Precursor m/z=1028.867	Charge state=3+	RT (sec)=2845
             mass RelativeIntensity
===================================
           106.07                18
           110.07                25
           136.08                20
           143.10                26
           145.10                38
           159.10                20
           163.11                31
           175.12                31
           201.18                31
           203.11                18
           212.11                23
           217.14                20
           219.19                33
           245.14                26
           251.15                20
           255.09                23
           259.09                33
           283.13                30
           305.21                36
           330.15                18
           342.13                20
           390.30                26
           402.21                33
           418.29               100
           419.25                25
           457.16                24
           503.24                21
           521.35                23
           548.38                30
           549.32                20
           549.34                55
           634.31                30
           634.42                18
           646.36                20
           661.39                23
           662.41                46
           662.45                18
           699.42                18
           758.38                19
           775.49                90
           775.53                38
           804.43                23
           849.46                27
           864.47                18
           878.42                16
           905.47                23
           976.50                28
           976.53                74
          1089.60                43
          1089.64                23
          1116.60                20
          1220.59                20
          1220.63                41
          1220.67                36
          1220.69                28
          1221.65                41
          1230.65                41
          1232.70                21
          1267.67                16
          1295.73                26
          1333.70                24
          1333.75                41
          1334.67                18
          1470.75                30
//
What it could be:
  [iTRAQ8plex]-IMLLPEDDPNATHIMIATGTGVAPFR [99%]
Explained intensity: 52%; Bonds covered: 15 of 25; Neutral mass: 3083.579 Da; Order taken from the database: P5-D7, D8-T12, G19-T20, G21-A23, P24-F25
Identified fragments: b1 418.29; b4 775.49; y10 976.53; b2 549.34; b3 662.41; y11 1089.60; y13 1333.75; y12 1220.63; y12 13C 1221.65; whole tag 305.21; y3-NH3 402.21; y1 175.12; int PNA 283.13; y14 1470.75; y19-NH3 2+ 976.50; a1 390.30; H immonium 110.07; y3 419.25; b23 2+ 1333.70; int PEDD 457.16; y8 804.43; y9 905.47; a2 521.35; int HI 251.15; y6 646.36; b7 1116.60; a3 634.42

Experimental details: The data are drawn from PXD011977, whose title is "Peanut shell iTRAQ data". The sample was prepared from Arachis hypogaea. Experimental condition: run type: fraction series; material: shell; extract: high-pH reversed-phase peptide fraction; itraq channels: mixed treatment conditions. The digestion used trypsin. Data were collected on TripleTOF 5600.